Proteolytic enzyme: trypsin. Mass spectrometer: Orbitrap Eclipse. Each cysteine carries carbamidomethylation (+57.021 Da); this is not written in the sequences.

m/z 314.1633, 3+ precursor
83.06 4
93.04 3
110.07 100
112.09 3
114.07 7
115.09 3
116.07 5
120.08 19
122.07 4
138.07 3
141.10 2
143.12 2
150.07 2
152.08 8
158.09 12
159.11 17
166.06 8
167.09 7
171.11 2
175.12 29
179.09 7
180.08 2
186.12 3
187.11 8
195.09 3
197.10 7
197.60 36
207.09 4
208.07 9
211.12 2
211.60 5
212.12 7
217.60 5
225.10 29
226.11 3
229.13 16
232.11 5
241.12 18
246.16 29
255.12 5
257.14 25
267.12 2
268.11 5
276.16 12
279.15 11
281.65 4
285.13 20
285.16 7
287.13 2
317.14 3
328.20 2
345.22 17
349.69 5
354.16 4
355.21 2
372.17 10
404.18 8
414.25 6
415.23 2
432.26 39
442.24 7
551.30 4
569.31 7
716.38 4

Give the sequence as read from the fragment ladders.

The neutral mass calculated from the precursor m/z 314.1633 and charge 3+ is 939.468 Da.

With water plus a proton (19.018) as the starting point, the y ladder from the C-terminus reads:
y1 175.12: +156.10 = R
y2 246.16: +71.04 = A
y3 345.22: +99.06 = V
y4 432.26: +87.04 = S
y5 569.31: +137.05 = H
y6 716.38: +147.07 = F
The whole peptide (MH+) lies 224.10 above the last y ion, matching possibly H + S

b ions read from the N-terminal end; the starting point is a proton (1.007):
b2 225.10: +224.09 = possibly H + S
b3 372.17: +147.07 = F

The steps fix <gap 224.09>FHSVAR, where a mass stands for residues that they leave open.

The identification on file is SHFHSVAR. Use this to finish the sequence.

SH accounts for the 224.09 gap (calc. 224.091).
Its calculated mass is 939.467 Da, and the precursor gives 939.468.

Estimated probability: 99%
Interpreted peaks:
  110.07 H immonium
  112.09 R-NH3 immonium
  120.08 F immonium
  143.12 int. VA-CO
  158.09 y1-NH3
  159.11 int. SV-CO
  171.11 int. VA
  175.12 y1
  187.11 int. SV
  197.10 a2
  207.09 b2-H2O
  225.10 b2
  229.13 y2-NH3
  246.16 y2
  255.12 b4²⁺
  257.14 int. HF-CO
  276.16 y5-H2O²⁺
  285.13 int. HF
  285.16 y5²⁺
  328.20 y3-NH3
  345.22 y3
  349.69 y6-H2O²⁺
  354.16 b3-H2O
  372.17 b3
  414.25 y4-H2O
  415.23 y4-NH3
  432.26 y4
  551.30 y5-H2O
  569.31 y5
  716.38 y6